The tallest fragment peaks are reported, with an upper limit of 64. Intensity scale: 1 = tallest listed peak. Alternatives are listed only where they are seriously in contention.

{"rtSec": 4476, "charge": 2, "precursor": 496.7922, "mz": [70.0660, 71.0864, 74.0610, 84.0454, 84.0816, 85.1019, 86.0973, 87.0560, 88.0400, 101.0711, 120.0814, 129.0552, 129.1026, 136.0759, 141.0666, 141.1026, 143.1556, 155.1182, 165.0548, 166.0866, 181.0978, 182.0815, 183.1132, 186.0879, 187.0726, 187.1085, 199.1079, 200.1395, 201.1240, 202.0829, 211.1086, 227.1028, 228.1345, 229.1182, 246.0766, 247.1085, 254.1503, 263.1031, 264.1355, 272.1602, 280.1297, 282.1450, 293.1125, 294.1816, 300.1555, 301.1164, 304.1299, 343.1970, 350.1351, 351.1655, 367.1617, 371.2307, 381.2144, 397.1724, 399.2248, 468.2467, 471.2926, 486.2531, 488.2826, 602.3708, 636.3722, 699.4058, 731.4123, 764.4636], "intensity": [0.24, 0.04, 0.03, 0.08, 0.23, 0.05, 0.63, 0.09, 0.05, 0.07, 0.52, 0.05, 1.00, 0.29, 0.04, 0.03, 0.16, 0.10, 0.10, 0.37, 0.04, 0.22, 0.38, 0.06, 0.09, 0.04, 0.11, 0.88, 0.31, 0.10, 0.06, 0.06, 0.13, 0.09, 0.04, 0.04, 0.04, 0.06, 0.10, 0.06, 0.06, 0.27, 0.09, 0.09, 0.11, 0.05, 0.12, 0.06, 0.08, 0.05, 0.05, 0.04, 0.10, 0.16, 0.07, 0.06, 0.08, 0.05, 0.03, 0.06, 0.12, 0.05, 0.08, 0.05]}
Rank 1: DLKSALAKF
ID confidence: moderate, 80%
Close rivals: IDKWRKF, very low, 15%
Observed mass: 991.570 Da
Assigned peaks (first sequence): 84.0816 -> K-NH3 immonium, 86.0973 -> L/I immonium, 88.0400 -> a1, 120.0814 -> F immonium, 166.0866 -> y1, 201.1240 -> a2, 211.1086 -> b2-H2O, 229.1182 -> b2, 254.1503 -> internal-SAL-H2O, 272.1602 -> internal-SAL, 294.1816 -> y2, 343.1970 -> internal-SALA, 488.2826 -> parent-NH3^2+, 636.3722 -> y6, 699.4058 -> b7, 764.4636 -> y7

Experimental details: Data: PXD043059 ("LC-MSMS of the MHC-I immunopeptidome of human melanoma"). Sample organism: Homo sapiens. Recorded for this sample: extract: MHC class I immunoprecipitated peptides. No protease was added before measurement. Instrument | orbitrap.